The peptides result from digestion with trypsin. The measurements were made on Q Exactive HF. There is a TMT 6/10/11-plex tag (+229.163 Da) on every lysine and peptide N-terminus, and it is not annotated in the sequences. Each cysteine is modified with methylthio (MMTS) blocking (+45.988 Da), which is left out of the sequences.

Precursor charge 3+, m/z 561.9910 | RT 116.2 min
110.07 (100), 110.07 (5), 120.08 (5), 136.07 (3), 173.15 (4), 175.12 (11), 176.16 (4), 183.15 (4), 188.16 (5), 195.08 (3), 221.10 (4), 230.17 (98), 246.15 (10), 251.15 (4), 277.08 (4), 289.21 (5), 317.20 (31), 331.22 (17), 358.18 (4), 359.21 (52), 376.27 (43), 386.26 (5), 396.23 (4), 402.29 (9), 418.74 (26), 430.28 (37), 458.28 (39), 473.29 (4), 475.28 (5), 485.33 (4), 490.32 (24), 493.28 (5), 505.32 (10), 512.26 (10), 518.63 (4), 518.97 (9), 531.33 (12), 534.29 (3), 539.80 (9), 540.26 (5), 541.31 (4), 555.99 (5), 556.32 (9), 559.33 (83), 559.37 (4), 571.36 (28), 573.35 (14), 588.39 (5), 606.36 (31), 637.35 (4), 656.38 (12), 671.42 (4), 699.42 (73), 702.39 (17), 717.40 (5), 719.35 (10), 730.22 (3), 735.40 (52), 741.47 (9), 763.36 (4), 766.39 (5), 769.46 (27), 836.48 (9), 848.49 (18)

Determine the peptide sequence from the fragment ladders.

Precursor neutral mass is 1682.951 Da (m/z 561.9910, charge state 3+).

From a start of water plus a proton (19.018), the y ions read from the C-terminal end:
y1 376.27: +357.25 = K(+229.16)
y2 505.32: +129.05 = E
y3 606.36: +101.04 = T
y4 735.40: +129.04 = E
y5 848.49: +113.09 = L/I
From: last y ion; to: whole peptide (MH+); difference: 835.47 = unidentified residues

The b series is read from the N-terminus and starts from a proton (1.007):
b1 359.21: +358.20 = E with the terminal +229.16
b2 458.28: +99.07 = V
b3 571.36: +113.08 = L/I
b4 699.42: +128.06 = Q
b5 836.48: +137.06 = H

EVLQHLETEK is the matched peptide, and its calculated mass is 1682.961 Da. Note that the steps do not separate L from I.

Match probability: 99%
Fragment matches:
110.07: imm H
230.17: intact tag
251.15: int. HL
331.22: a1
359.21: b1
376.27: y1
418.74: b5++
430.28: a2
458.28: b2
475.28: b6++
493.28: y6++
505.32: y2
539.80: b7++
555.99: prec-H2O+++
556.32: prec-H2O+++ isotope
571.36: b3
606.36: y3
671.42: a4
699.42: b4
717.40: y4-H2O
735.40: y4
836.48: b5
848.49: y5
Likely co-fragmented peptide: SLEPLM(ox)EM(ox)NK, 3+, precursor 561.30. Ions: y2 490.32, b3 559.33, y3 637.35, b4 656.38, y4 766.39, b5 769.46